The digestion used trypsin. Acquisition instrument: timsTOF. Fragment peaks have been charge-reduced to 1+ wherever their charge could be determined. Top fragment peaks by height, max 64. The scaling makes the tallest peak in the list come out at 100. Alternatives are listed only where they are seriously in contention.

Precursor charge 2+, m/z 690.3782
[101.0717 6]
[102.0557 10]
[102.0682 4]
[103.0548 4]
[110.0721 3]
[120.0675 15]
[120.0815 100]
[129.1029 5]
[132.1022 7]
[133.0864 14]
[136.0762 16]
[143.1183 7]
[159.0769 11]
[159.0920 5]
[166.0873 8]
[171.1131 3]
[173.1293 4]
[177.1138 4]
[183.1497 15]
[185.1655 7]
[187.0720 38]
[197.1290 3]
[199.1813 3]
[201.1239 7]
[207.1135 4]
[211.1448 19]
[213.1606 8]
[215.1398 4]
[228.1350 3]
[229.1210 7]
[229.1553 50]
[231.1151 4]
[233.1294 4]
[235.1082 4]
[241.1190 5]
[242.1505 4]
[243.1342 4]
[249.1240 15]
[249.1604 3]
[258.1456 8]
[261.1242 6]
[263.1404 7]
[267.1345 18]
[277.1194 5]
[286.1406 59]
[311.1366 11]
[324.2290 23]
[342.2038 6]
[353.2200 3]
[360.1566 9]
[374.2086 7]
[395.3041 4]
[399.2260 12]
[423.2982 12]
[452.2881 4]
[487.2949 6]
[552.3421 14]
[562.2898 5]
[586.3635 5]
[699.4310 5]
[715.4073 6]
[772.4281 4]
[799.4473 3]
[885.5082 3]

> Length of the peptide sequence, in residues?
It has 12 residues.

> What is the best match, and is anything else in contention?
DAVIYPILVEFT
Certainty: 99%
Not ruled out: n/a

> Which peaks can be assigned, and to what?
y1	120.07
y2	267.13
b2	187.07
b3	286.14
b4	399.23
b5	562.29
b7	772.43
b8	885.51
y1-H2O	102.06
y2-H2O	249.12
a2	159.08
a3	258.15
internal AV-CO	143.12
internal AV	171.11
internal PI-CO	183.15
internal VI-CO	185.17
internal VE-CO	201.12
internal PI	211.14
internal VI	213.16
internal VE	229.12
internal YP-CO	233.13
internal YP	261.12
internal EF	277.12
internal PIL	324.23
internal LVE	342.20
internal IYP	374.21
internal PILV	423.30
internal IYPI	487.29
internal PILVE	552.34
F immonium	120.08
Y immonium	136.08

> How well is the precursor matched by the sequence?
The deviation from the calculated m/z of 690.3765 is +2.5 ppm.

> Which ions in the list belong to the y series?
y1 and y2.